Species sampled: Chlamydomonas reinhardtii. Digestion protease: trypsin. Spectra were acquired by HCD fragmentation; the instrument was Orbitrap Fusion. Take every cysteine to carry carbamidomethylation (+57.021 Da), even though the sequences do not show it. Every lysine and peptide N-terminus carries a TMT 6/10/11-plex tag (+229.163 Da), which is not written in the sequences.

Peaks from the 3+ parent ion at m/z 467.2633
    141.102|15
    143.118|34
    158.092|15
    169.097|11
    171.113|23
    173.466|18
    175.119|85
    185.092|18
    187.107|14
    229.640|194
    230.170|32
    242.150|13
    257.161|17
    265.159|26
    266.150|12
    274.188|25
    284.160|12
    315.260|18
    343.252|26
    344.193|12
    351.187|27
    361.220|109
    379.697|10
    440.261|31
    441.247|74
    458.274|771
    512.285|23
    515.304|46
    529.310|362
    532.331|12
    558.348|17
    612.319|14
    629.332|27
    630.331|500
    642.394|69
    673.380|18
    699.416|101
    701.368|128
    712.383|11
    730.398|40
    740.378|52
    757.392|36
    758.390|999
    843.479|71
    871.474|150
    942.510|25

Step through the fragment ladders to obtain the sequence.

Neutral mass 1398.768 Da (precursor m/z 467.2633, 3+).

For the y series, read from the C-terminus and start from water plus a proton (19.018):
y1 175.119: +156.101 = R
y2 274.188: +99.069 = V
y3 361.220: +87.032 = S
y5 529.310: +168.090 = a gap (could be A + P, in either order)
y6 642.394: +113.084 = L/I
y7 699.416: +57.022 = G
What is left from the last y ion to MH+: 700.36 = a gap, not read here

b ladder, starting at 1.007 for a proton, read from the N-terminus:
b1 343.252: +342.245 = L/I with the terminal +229.16
b3 515.304: +172.052 = a gap (could be D + G, in either order)
b4 630.331: +115.027 = D
b5 701.368: +71.037 = A
b6 758.390: +57.022 = G
b7 871.474: +113.084 = L/I
b8 942.510: +71.036 = A

Between the cleavages of b 942.510 and y 361.220, by the precursor mass: 97.05 = P

These steps get as far as L<gap 172.052>DAGLAPSVR, leaving the gaps open. L = Leu or Ile.

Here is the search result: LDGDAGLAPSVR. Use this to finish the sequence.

172.052: DG, 172.048 by calculation
Total: 1398.767 Da calculated, 1398.768 Da from the precursor.

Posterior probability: 99%
Identified fragments: 758.390 -> b6 | 630.331 -> b4 | 529.310 -> y5 | 229.640 -> y4++ | 871.474 -> b7 | 701.368 -> b5 | 361.220 -> y3 | 699.416 -> y7 | 175.119 -> y1 | 441.247 -> y4-NH3 | 843.479 -> a7 | 642.394 -> y6 | 740.378 -> b6-H2O | 515.304 -> b3 | 730.398 -> a6 | 143.118 -> int(GL-CO) | 230.170 -> whole tag | 440.261 -> y4-H2O | 343.252 -> b1 | 265.159 -> y5++ | 274.188 -> y2 | 942.510 -> b8 | 512.285 -> y5-NH3 | 171.113 -> int(GL) | 315.260 -> a1 | 185.092 -> int(PS) | 257.161 -> y2-NH3 | 158.092 -> y1-NH3 | 141.102 -> int(AP-CO) | 187.107 -> int(SV) | 612.319 -> b4-H2O | 242.150 -> int(AGL) | 344.193 -> y3-NH3 | 284.160 -> int(PSV) | 266.150 -> int(PSV-H2O) | 169.097 -> int(AP)